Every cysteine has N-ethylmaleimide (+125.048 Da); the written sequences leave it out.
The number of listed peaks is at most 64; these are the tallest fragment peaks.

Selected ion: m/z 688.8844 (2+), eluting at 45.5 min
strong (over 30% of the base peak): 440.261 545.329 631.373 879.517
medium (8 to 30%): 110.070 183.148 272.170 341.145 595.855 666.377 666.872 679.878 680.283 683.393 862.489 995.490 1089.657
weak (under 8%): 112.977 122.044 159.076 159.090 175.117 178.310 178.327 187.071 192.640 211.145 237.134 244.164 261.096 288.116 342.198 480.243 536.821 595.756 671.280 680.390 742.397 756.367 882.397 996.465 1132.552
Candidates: {"DATPIPVPGTRPR": "firm, 99%"}
PTMs: none
Chemical formula: C60H101N19O18
Precursor error: -2.1 ppm
Bond coverage: 7 of 12
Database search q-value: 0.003
Observed mass: 1375.754 Da
Cleavage: one end was not made by the enzyme
Residues whose order the peaks leave open: P4-I5, P6-V7, P8-R11
Fragment matches: 175.117 is y1, 272.170 is y2, 683.393 is y6, 342.198 is y6(2+), 879.517 is y8, 440.261 is y8(2+), 1089.657 is y10, 545.329 is y10(2+), 595.855 is y11(2+), 631.373 is y12(2+), 187.071 is b2, 288.116 is b3, 666.377 is y6-NH3, 862.489 is y8-NH3, 536.821 is y10-NH3(2+), 480.243 is b5-H2O, 159.076 is a2, 679.878 is precursor-H2O(2+), 183.148 is int PI-CO, 211.145 is int PI

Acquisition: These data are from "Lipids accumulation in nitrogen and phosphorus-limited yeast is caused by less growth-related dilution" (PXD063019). Species listed for the study: Yarrowia lipolytica and Rhodotorula toruloides. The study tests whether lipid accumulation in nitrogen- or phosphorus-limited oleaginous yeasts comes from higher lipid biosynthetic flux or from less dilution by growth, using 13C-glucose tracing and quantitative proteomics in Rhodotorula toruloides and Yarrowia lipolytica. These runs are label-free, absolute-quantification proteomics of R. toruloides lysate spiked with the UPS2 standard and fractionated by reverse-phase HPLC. Peptides were produced with trypsin as the protease. Fragmentation | HCD.